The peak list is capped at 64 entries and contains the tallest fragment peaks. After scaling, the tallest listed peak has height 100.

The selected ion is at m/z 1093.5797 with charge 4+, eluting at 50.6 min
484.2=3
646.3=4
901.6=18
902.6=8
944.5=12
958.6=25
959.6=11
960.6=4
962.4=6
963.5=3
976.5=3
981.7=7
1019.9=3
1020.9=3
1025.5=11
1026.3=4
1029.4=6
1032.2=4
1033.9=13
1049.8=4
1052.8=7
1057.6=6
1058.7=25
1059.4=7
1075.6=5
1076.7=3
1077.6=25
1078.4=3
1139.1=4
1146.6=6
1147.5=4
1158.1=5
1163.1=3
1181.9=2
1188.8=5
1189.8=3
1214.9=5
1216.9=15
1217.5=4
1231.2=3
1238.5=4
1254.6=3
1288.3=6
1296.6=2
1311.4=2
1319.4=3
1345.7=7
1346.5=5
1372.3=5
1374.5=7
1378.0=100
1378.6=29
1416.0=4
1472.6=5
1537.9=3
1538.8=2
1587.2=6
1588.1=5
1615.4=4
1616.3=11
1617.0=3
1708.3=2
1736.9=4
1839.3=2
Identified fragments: 646.3 y6 | 901.6 y9 | 902.6 y9 isotope | 958.6 y10 | 959.6 y10 isotope | 1057.6 y11 | 1146.6 y22^2 | 1188.8 y12 | 1189.8 y12 isotope
Best match: LQPGDTLPVYVQHNQNFKLPKDPETPIIMVGPGTGVAPFR (strong, 90%)
Mods: none | Theoretical neutral mass: 4370.2885 Da | Precursor mass error: +0.3 ppm | Backbone bonds with an ion: 6 of 39 | Observed mass: 4370.290 Da | Residues the ladder does not order: L1-K18, L19-I28, P32-T34, G35-R40

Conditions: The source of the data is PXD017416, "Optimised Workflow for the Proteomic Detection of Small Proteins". The sample under study is from Bacillus subtilis subsp. subtilis str. 168. The sample: strain: 168 trp+; material: cells (intracellular proteins); extract: Arg-C digest; method: LTQ Orbitrap Elite, CID. The technique used to fragment the peptides was CID. Expect fragment mass errors of up to 0.5 m/z.